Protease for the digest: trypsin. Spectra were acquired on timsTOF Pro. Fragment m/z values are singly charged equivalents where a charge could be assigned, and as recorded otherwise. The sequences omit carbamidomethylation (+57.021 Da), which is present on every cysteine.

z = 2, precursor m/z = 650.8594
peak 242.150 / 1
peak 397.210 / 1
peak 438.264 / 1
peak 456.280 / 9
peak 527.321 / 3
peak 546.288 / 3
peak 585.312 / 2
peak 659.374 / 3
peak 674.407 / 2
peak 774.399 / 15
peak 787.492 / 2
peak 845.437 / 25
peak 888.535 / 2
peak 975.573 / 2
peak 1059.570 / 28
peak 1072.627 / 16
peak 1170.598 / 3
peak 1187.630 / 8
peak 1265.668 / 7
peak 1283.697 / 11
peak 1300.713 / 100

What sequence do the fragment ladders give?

Precursor neutral mass is 1299.704 Da (m/z 650.8594, charge state 2+).

Reading from the C-terminal end, the y series starts at water plus a proton (19.018):
y? 546.288: +527.270 = a gap (residues unknown)
y? 659.374: +113.086 = L/I
y? 774.399: +115.025 = D
y? 845.437: +71.038 = A
y? 1059.570: +214.133 = a mass that would fit L/I + T
y? 1187.630: +128.060 = Q
From the last y ion to the intact peptide (MH+): 113.08 = L/I

Reading the b ions from the N-terminus, with a proton (1.007) as the start:
b2 242.150: +241.143 = a mass that would fit L/I + Q
b? 456.280: +214.130 = a mass that would fit L/I + T
b? 527.321: +71.041 = A

That gives LQ[gap 214.130]ADL[gap 527.270]; these steps do not settle the rest. I and L are not distinguished.

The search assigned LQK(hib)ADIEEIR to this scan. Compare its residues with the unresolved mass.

K(hib) accounts for the 214.130 gap (calc. 214.132).
EEIR accounts for the 527.270 gap (calc. 527.270).
The whole peptide comes to 1299.703 Da, against 1299.704 measured.

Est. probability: 90%
Peak labels: b2 at 242.150 | b3 at 456.280 | b4 at 527.321 | y4 at 546.288 | y9-H2O²⁺ at 585.312 | y5 at 659.374 | y6 at 774.399 | y7 at 845.437 | y8 at 1059.570 | y9-NH3 at 1170.598 | y9 at 1187.630 | p at 1300.713